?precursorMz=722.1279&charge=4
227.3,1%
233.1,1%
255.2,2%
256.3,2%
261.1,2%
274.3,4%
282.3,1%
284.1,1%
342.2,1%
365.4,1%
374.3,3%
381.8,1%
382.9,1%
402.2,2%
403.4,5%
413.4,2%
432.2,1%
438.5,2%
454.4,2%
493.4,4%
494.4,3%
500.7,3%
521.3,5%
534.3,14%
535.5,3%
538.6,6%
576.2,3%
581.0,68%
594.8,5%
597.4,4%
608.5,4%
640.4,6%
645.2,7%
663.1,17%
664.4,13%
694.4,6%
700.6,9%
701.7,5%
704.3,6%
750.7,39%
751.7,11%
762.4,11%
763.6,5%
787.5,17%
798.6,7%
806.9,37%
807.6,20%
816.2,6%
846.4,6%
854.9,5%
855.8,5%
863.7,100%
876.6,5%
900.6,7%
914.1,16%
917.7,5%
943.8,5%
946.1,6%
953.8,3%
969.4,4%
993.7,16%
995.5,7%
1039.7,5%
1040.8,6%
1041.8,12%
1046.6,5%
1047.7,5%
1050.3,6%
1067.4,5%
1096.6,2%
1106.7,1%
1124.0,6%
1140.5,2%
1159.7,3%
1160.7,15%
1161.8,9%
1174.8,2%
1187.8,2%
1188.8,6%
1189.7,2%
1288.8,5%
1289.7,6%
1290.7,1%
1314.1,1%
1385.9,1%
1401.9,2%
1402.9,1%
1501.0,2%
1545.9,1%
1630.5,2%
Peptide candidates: {"LSNEHDHLDIPIDLLPYLFFQFAK": 0.99}
Modified residues: none | Monoisotopic mass: 2884.4800 Da | Share of listed intensity explained: 54% | Bonds covered: 8 of 23 | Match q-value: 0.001 | Neutral mass: 2884.482 Da
Annotated peaks: 493.4: y4, 581.0: y9^2, 640.4: y5, 663.1: b17^3, 700.6: b18^3, 750.7: b13^2, 787.5: y6, 806.9: b14^2, 863.7: b15^2, 900.6: y7, 914.1: b23^3, 993.7: b17^2, 1046.6: y8-NH3, 1050.3: b18^2, 1160.7: y9, 1161.8: y9 M+1

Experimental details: Derived from Staphylococcus aureus subsp. aureus str. Newman. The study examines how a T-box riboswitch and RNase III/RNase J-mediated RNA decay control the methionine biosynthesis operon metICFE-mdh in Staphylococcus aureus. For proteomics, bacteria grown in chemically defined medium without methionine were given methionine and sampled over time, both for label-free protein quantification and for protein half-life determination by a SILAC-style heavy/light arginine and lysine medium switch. Recorded for this sample: strain: Newman; material: cells; medium: chemically defined medium without methionine; treatment: methionine addition after methionine deprivation; dose: 10 mM methionine. Digest: trypsin. Expect fragment mass errors of up to 0.5 m/z.